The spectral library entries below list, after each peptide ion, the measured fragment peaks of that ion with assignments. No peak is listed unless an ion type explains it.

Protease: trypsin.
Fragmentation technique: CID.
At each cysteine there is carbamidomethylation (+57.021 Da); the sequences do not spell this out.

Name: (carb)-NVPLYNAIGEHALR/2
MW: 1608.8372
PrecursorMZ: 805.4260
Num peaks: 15
70.0643 28 imm P
72.0807 16 imm V
158.0557 78 b1
229.1311 20 a2
257.1214 44 b2
467.2570 11 b4
496.3016 15 y4
572.3013 28 y10²⁺
620.3308 11 y11-NH3²⁺
630.3199 15 b5
677.3644 100 y12²⁺
682.3633 22 y6
866.4842 13 y8
980.5283 34 y9
1353.7129 14 y12
Reliability: good, 85%